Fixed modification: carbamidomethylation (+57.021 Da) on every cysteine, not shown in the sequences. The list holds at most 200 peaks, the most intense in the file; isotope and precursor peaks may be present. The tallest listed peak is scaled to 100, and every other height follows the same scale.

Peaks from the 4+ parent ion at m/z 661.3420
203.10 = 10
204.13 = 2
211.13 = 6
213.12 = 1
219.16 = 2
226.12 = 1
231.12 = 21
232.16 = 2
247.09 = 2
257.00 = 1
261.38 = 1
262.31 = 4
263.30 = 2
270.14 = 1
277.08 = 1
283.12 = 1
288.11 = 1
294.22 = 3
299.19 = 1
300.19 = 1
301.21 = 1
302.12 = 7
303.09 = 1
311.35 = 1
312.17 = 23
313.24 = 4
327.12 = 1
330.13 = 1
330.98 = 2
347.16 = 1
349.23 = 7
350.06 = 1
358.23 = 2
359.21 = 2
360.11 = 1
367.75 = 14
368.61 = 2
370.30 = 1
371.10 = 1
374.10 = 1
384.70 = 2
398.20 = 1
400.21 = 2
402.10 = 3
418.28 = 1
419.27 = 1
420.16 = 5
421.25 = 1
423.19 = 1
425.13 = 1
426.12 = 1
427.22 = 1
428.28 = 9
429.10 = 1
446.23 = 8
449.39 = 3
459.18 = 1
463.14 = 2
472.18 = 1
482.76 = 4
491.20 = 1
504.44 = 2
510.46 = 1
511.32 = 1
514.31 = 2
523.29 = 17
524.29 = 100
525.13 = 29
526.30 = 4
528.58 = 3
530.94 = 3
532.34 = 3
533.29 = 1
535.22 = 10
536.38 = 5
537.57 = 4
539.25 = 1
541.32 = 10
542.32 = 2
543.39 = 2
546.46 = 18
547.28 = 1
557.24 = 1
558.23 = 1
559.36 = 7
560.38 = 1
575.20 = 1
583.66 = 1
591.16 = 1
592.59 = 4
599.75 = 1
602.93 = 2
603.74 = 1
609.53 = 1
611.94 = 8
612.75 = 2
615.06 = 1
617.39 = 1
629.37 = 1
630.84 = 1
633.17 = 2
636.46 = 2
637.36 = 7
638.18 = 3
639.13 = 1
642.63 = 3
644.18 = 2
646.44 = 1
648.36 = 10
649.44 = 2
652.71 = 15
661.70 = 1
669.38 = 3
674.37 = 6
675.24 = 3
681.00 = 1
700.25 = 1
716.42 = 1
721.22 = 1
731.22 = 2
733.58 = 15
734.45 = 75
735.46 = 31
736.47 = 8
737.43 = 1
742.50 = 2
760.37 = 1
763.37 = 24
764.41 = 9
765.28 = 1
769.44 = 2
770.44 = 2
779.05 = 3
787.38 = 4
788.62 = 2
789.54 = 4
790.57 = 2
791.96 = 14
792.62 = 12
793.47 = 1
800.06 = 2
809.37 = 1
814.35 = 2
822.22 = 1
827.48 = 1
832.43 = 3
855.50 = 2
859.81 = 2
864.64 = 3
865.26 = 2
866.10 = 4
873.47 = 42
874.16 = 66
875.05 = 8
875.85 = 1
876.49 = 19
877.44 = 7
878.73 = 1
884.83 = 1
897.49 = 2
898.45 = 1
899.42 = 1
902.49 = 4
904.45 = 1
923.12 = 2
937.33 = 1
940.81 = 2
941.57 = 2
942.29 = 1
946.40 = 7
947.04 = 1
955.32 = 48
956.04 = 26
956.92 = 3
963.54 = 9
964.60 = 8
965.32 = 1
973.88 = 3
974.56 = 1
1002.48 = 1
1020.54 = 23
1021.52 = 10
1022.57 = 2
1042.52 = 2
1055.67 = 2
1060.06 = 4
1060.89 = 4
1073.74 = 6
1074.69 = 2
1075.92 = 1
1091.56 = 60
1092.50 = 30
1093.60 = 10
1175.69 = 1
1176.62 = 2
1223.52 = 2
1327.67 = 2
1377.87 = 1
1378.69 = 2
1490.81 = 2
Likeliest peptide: FVTALKEEHQVGSGVYYPIPN[Deamidated]HR [95%]
Modified residues: deamidation on N21 | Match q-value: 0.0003 | Stretches of unproven order: F1-L5, K6-E7, E8-V11, S13-V15, P20-N21, H22-R23
Peaks accounted for: y2-H2O at 294.22 | y2 at 312.17 | y6++ at 367.75 | b11+++ at 428.28 | y7++ at 449.39 | y4 at 524.29 | y4 13C at 525.13 | y8++ at 530.94 | b5 at 532.34 | b5 13C at 533.29 | y5 at 637.36 | y5 13C at 638.18 | y11++ at 652.71 | b14-H2O++ or b20-H2O+++ at 733.58 | y6 at 734.45 | y6 13C at 735.46 | b7 at 789.54 | b7 13C at 790.57 | b15++ at 791.96 | b16++ at 873.47 | b17++ at 955.32 | b19++ at 1060.06

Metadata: The material is from Cutibacterium granulosum DSM 20700. Proteins were cut into peptides with trypsin. Measured on Orbitrap Fusion Lumos (CID). Fragment masses are of low resolution, good to about 0.5 m/z.